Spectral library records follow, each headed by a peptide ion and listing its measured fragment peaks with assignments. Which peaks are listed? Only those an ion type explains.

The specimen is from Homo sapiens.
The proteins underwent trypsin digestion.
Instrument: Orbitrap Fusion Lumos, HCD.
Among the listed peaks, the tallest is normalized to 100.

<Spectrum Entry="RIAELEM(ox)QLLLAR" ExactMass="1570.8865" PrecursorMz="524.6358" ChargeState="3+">
<mz>175.12 199.18 227.18 229.13 242.15 246.16 259.07 276.10 277.09 341.23 359.24 421.22 422.24 430.22 430.75 453.25 470.27 472.32 494.25 503.30 503.64 550.79 555.36 583.36 585.41 684.40 696.44 712.40 713.47 796.50 859.43 860.50 959.50 987.49 1100.58</mz>
<intensity>17.4 5.9 4.8 4.2 8.1 17.0 7.3 11.1 11.3 8.9 36.0 8.3 4.6 13.3 9.0 6.6 40.7 100.0 6.3 13.7 14.8 8.3 6.8 51.1 58.7 6.8 14.0 82.5 46.1 5.8 23.3 11.1 4.3 29.5 4.6</intensity>
<ann>"y1+" "internal LL-CO" "internal LL" "y2-NH3+" "internal QL" "y2+" "internal EM(ox)-H2O" "internal M(ox)Q" "internal EM(ox)" "b3+" "y3+" "b7-H2O++" "y7-NH3++" "b7++" "y7++" "b4-NH3+" "b4+" "y4+" "b8++" "prec-CH4SO+++" "prec-CH4SO+++ iso1" "b9++" "a5+" "b5+" "y5+" "a6+" "y6-NH3+" "b6+" "y6+" "y7-CH4SO+" "b7+" "y7+" "a8+" "b8+" "b9+"</ann>
</Spectrum>
Est. probability: 0.99

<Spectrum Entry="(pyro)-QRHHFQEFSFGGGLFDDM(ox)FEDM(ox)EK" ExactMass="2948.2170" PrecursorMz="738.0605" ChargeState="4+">
<mz>235.11 258.14 263.07 263.10 276.16 277.12 378.10 378.13 409.20 423.19 473.72 538.22 542.26 547.25 581.76 590.77 655.30 664.30 667.26 669.75 689.33 692.81 721.32 740.83 749.83 806.38 814.33 817.38 879.91 937.42 961.36 994.94 1012.39 1068.45 1068.95 1076.39 1093.50 1127.42 1191.41 1274.49 1338.48</mz>
<intensity>3.8 3.7 5.6 7.8 5.6 4.5 4.6 6.8 4.7 4.9 7.8 12.1 4.5 9.7 11.9 11.6 8.4 4.1 17.0 6.2 6.8 10.3 17.2 4.4 100.0 36.6 25.0 5.4 5.3 11.2 6.9 16.6 4.0 5.2 9.8 8.6 6.2 9.4 12.6 5.7 6.7</intensity>
<ann>"internal FS" "y2-H2O+" "internal DM(ox)" "internal FD" "y2+" "internal EF" "internal DDM(ox)" "internal FDD" "b6++" "y3+" "b7++" "y4+" "b4+" "b8++" "b9-H2O++" "b9++" "b10-H2O++" "b10++" "y5+" "y10++" "b5+" "b11++" "b12++" "b13-H2O++" "b13++" "b14++" "y6+" "b6+" "b15++" "b16++" "y7+" "b17++" "y8-CH4SO+" "b18++" "b18++ iso1" "y8+" "b8+" "y9-CH4SO+" "y9+" "y10-CH4SO+" "y10+"</ann>
</Spectrum>
Est. probability: 0.99